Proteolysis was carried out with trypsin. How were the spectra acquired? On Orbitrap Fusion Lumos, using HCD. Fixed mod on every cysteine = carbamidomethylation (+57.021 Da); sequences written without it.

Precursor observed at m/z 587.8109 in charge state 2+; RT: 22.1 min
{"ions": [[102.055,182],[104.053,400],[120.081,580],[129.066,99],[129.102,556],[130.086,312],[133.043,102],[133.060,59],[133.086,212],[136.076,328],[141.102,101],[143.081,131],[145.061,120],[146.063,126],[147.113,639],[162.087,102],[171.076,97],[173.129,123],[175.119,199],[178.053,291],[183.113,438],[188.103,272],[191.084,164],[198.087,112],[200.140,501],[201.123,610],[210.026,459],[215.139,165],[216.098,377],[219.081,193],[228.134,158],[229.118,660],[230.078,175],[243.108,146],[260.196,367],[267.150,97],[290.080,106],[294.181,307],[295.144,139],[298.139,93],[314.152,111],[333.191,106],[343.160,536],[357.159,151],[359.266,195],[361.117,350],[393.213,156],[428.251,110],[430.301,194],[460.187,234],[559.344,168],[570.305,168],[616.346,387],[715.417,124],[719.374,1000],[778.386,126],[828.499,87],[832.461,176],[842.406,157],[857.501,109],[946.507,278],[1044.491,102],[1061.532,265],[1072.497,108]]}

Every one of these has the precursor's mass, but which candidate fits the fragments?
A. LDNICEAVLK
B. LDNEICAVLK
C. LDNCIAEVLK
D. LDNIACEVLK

Best fit: A

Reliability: very high
Explained peaks: 102.055 [immonium E], 129.102 [y1-H2O], 130.086 [y1-NH3], 133.043 [immonium C(cam)], 147.113 [y1], 201.123 [a2], 229.118 [b2], 260.196 [y2], 343.160 [b3], 359.266 [y3], 361.117 [CEA internal], 430.301 [y4], 460.187 [CEAV internal], 559.344 [y5], 719.374 [y6], 832.461 [y7], 946.507 [y8], 1061.532 [y9]